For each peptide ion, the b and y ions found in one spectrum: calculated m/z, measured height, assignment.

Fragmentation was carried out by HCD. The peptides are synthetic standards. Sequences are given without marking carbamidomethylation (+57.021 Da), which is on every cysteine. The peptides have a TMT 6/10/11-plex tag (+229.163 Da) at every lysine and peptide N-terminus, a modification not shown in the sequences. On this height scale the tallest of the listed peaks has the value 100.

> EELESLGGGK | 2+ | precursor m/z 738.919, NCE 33
[
359.213,54 "b1+"
376.276,21 "y1+"
433.297,20 "y2+"
488.255,79 "b2+"
490.319,34 "y3+"
547.340,98 "y4+"
601.339,55 "b3+"
660.424,30 "y5+"
730.382,100 "b4+"
747.456,90 "y6+"
817.414,42 "b5+"
876.499,41 "y7+"
930.498,31 "b6+"
987.520,12 "b7+"
989.583,30 "y8+"
1044.541,7 "b8+"
1101.562,8 "b9+"
1118.625,19 "y9+"
]

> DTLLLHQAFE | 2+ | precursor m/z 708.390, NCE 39
[
148.060,4 "y1+"
295.129,9 "y2+"
345.197,8 "b1+"
446.245,15 "b2+"
461.782,30 "b6++"
494.225,1 "y4+"
525.811,37 "b7++"
559.329,50 "b3+"
561.329,11 "b8++"
631.283,3 "y5+"
672.413,100 "b4+"
785.497,90 "b5+"
922.556,5 "b6+"
]

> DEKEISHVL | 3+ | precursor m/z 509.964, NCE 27
[
231.170,18 "y2+"
368.229,3 "y3+"
455.261,2 "y4+"
480.774,8 "b4++"
537.316,15 "b5++"
580.832,68 "b6++"
649.361,100 "b7++"
]

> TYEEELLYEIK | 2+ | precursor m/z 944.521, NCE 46
[
331.218,66 "b1+"
376.276,49 "y1+"
489.360,25 "y2+"
494.281,33 "b2+"
618.402,10 "y3+"
623.324,60 "b3+"
752.366,70 "b4+"
781.466,8 "y4+"
881.409,100 "b5+"
894.550,4 "y5+"
994.493,30 "b6+"
1007.634,1 "y6+"
1107.577,9 "b7+"
]

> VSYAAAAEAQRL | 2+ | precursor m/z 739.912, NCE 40
[
132.102,3 "y1+"
288.203,16 "y2+"
329.239,87 "b1+"
416.271,71 "b2+"
487.299,63 "y4+"
579.334,46 "b3+"
616.341,6 "y5+"
650.371,77 "b4+"
674.365,18 "b11++"
687.378,14 "y6+"
721.408,100 "b5+"
758.416,15 "y7+"
792.445,83 "b6+"
829.453,22 "y8+"
863.482,52 "b7+"
900.490,32 "y9+"
992.525,43 "b8+"
1063.562,36 "b9+"
1150.585,84 "y11+"
1191.621,8 "b10+"
]

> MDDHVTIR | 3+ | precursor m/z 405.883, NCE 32
[
175.119,45 "y1+"
288.203,9 "y2+"
313.193,12 "y5++"
361.211,6 "b1+"
364.665,26 "b4++"
370.706,7 "y6++"
389.251,69 "y3+"
414.200,2 "b5++"
428.220,2 "y7++"
464.723,3 "b6++"
476.238,30 "b2+"
488.319,56 "y4+"
591.265,100 "b3+"
625.378,3 "y5+"
728.323,14 "b4+"
855.432,3 "y7+"
]

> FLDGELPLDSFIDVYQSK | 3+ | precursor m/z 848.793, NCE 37
[
376.276,44 "y1+"
377.239,4 "b1+"
463.308,50 "y2+"
490.323,6 "b2+"
591.366,36 "y3+"
605.350,18 "b3+"
662.371,5 "b4+"
754.430,49 "y4+"
791.414,59 "b5+"
853.498,10 "y5+"
904.498,100 "b6+"
968.525,24 "y6+"
970.514,4 "y15++"
1001.551,2 "b7+"
1081.609,8 "y7+"
1114.635,9 "b8+"
1229.661,9 "b9+"
1316.694,6 "b10+"
]

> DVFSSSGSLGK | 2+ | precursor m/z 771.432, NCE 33
[
345.197,100 "b1+"
376.276,27 "y1+"
433.297,55 "y2+"
444.266,75 "b2+"
546.381,22 "y3+"
591.334,48 "b3+"
633.413,14 "y4+"
678.366,28 "b4+"
690.435,27 "y5+"
765.398,16 "b5+"
777.467,31 "y6+"
852.430,12 "b6+"
864.499,27 "y7+"
909.452,9 "b7+"
951.531,39 "y8+"
996.484,15 "b8+"
1098.599,37 "y9+"
1109.568,11 "b9+"
1166.589,7 "b10+"
1197.668,18 "y10+"
]

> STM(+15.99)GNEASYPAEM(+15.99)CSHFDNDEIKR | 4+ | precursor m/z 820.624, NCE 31
[
175.119,2 "y1+"
387.755,7 "y4++"
418.250,1 "b2+"
502.290,9 "y6++"
559.804,2 "y7++"
565.285,6 "b3+"
599.613,2 "y12+++"
622.307,5 "b4+"
633.338,6 "y8++"
642.628,4 "y13+++"
645.461,1 "y3+"
666.307,3 "y14+++"
698.658,80 "y15+++"
701.867,6 "y9++"
736.350,10 "b5+"
745.383,7 "y10++"
753.012,12 "y16+++"
774.503,3 "y4+"
782.023,4 "y17+++"
805.702,3 "y18+++"
825.399,10 "y11++"
865.392,10 "b6+"
898.917,11 "y12++"
936.429,10 "b7+"
963.438,12 "y13++"
998.956,11 "y14++"
1003.573,5 "y6+"
1023.461,27 "b8+"
1047.483,100 "y15++"
1129.014,9 "y16++"
1138.958,1 "b18++"
1172.530,10 "y17++"
1186.525,26 "b9+"
1208.049,3 "y18++"
1253.493,2 "b20++"
1265.669,2 "y8+"
]

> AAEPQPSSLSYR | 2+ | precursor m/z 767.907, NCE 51
[
175.119,48 "y1+"
301.207,100 "b1+"
338.182,8 "y2+"
372.244,65 "b2+"
405.211,2 "y7++"
425.214,7 "y3+"
501.287,91 "b3+"
538.298,4 "y4+"
598.340,12 "b4+"
625.330,4 "y5+"
712.362,2 "y6+"
726.398,15 "b5+"
809.415,6 "y7+"
1034.526,5 "y9+"
]

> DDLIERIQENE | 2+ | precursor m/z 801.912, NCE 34
[
148.060,4 "y1+"
262.103,10 "y2+"
345.197,40 "b1+"
391.146,3 "y3+"
459.220,5 "y7++"
460.224,100 "b2+"
486.272,35 "b6++"
519.205,3 "y4+"
542.814,5 "b7++"
572.304,2 "y9++"
573.308,40 "b3+"
606.843,14 "b8++"
671.364,30 "b9++"
686.392,48 "b4+"
728.386,29 "b10++"
788.390,21 "y6+"
815.435,23 "b5+"
917.432,8 "y7+"
971.536,2 "b6+"
1030.516,9 "y8+"
1084.620,2 "b7+"
1143.600,35 "y9+"
1212.679,1 "b8+"
1258.627,19 "y10+"
]